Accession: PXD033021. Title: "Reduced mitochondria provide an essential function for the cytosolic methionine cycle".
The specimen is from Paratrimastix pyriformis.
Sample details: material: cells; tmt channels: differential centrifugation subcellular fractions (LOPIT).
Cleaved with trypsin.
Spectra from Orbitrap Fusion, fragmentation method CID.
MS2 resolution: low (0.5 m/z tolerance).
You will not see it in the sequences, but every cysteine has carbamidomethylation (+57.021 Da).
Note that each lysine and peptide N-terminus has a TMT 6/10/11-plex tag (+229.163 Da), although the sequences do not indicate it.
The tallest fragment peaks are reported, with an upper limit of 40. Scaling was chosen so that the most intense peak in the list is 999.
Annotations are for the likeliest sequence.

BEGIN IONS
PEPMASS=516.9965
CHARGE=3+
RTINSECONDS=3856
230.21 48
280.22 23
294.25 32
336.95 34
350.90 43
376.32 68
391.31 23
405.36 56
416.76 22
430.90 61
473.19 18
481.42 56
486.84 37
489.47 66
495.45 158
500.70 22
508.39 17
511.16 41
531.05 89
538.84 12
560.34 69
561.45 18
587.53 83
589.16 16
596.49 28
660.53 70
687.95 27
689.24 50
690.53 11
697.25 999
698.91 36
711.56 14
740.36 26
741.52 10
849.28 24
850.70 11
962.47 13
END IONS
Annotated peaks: 376.32 y1 +K | 489.47 y2 +I | 560.34 y3 +A | 689.24 y4 +E | 849.28 y5 +C | 962.47 y6 +I | 294.25 b1++ +K | 350.90 b2++ +I | 430.90 b3++ +C | 495.45 b4++ +E | 531.05 b5++ +A | 587.53 b6++ or b1 | 511.16 precursor-H2O+++ | 561.45 y3 iso1
ID: KICEAIK, 99%
Calculated mass: 1547.9678 Da
Error: -0.1 ppm
Cleavages seen: 6 of 6
From protein: DNA sliding clamp PCNA (PAPYR_299, A0ABQ8UY56)
Location: 14-20
Neutral mass: 1547.968 Da
Order not shown by the fragments: none